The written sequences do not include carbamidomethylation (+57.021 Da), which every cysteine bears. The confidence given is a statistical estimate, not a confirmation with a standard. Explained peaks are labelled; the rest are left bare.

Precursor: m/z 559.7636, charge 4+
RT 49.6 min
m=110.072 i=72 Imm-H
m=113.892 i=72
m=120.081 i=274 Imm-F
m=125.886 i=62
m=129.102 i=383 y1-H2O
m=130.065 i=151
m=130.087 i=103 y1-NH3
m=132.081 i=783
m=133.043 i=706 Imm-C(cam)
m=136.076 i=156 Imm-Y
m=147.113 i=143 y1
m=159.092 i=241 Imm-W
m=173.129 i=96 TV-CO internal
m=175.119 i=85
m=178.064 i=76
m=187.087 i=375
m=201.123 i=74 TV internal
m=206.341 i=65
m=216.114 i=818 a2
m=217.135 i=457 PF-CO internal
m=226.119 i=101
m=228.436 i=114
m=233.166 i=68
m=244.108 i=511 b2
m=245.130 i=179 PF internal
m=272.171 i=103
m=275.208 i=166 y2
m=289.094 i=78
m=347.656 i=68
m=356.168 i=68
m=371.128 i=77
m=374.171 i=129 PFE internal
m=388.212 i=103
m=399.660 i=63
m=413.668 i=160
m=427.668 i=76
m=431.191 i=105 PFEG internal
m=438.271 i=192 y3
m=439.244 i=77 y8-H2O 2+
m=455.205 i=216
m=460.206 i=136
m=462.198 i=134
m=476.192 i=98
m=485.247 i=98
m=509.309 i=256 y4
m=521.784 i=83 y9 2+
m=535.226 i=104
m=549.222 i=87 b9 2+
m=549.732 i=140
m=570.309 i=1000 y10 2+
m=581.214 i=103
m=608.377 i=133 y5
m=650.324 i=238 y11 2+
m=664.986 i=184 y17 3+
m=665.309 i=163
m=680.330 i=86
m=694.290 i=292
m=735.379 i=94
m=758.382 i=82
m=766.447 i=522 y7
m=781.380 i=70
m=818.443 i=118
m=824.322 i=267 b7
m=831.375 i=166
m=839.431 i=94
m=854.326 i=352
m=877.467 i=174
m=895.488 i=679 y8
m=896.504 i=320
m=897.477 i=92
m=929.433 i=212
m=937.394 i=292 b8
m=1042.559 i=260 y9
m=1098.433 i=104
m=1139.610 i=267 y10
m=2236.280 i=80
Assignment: GWGPHCEICPFEGTVAYKK
How sure: almost certain
Other candidates: none found
Modified residues: only the fixed ones
Chemical formula: C101H146N26O28S2
Intensity explained: 59%
Bond coverage: 12 of 18
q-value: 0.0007
Organism: Rattus norvegicus

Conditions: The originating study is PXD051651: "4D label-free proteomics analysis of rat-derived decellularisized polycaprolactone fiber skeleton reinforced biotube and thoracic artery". The sample comes from Rattus norvegicus. Conditions of this sample: material: decellularized polycaprolactone fiber reinforced biotube. For digestion, trypsin was used. Setup: Orbitrap Fusion, HCD.